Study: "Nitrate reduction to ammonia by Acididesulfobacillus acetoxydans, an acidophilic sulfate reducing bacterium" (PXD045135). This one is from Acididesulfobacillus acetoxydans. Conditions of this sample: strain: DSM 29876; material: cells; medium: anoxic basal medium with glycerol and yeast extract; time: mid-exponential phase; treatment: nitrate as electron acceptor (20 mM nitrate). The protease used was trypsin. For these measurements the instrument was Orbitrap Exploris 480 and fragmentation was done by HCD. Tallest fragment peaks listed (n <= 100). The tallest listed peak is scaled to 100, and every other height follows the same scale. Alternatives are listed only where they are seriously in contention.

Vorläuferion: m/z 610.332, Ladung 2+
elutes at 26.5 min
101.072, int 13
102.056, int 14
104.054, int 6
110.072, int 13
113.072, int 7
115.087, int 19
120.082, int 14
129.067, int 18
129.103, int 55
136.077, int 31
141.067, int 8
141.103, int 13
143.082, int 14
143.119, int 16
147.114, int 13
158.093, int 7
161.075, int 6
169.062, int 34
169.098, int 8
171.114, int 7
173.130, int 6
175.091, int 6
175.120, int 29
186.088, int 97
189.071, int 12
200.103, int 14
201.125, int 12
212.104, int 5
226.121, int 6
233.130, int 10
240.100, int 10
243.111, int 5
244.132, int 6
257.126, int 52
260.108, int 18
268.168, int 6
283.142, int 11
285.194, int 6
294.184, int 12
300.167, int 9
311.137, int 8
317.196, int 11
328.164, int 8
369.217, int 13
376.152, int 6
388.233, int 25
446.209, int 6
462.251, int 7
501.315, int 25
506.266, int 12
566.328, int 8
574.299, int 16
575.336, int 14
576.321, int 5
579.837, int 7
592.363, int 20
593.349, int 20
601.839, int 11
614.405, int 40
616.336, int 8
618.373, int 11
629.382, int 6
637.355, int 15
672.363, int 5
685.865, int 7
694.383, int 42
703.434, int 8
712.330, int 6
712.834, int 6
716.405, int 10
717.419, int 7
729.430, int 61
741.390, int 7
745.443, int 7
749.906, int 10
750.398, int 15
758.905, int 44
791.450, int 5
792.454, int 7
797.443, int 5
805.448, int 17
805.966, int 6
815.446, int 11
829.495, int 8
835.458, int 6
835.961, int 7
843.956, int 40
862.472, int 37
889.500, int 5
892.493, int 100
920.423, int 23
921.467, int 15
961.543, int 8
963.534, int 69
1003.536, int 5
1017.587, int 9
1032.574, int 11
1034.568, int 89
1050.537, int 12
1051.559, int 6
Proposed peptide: GQAAYDLLAAAR, probability 99%
Modifications: none
Monoisotopic mass: 1218.6357 Da
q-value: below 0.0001
Species: Acididesulfobacillus acetoxydans
Measured neutral mass: 1218.649 Da
Residues whose order the peaks leave open: G1-Q2
Fragment matches: 101.07 is immonium Q; 115.09 is int AA-CO; 136.08 is immonium Y; 143.08 is int AA; 158.09 is a2; 169.06 is b2-NH3; 175.12 is y1; 186.09 is b2; 200.10 is int QA; 240.10 is b3-NH3; 257.13 is b3; 300.17 is y3-NH3; 311.14 is b4-NH3; 317.20 is y3; 328.16 is b4; 388.23 is y4; 501.32 is y5; 614.41 is y6; 729.43 is y7; 892.49 is y8; 963.53 is y9; 1034.57 is y10